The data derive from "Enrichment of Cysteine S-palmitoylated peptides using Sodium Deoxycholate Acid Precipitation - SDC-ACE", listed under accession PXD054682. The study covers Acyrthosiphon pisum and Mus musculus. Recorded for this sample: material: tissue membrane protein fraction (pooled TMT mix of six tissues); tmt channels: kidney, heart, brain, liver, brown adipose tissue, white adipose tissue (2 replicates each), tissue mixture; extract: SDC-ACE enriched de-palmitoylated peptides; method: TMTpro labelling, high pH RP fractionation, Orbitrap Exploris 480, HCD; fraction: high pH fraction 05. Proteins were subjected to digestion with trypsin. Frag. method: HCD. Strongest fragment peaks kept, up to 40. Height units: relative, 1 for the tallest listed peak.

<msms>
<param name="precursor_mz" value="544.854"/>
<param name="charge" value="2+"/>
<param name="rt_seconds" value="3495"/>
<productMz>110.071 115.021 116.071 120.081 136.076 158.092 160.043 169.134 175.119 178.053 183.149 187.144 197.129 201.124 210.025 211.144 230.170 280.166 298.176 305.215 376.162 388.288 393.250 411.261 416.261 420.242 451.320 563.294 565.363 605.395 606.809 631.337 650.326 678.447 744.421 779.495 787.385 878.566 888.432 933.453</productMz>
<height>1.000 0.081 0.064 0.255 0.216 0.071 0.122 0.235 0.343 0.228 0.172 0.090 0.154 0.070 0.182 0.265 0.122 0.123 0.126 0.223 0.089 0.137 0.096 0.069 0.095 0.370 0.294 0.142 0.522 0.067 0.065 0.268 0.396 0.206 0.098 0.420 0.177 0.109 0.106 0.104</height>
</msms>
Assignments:
451.32 y1
565.36 y2
678.45 y3
779.50 y4
878.57 y5
211.14 b2
411.26 b4
393.25 b4-H2O
183.15 a2
280.17 int PVT-H2O
298.18 int PVT
305.22 cleaved tag
Suggested sequence: LPVTINK[TMTpro], near certain, 98%
Theoretical neutral mass: 1087.6926 Da
Matched intensity: 33%
Bond coverage: 5 of 6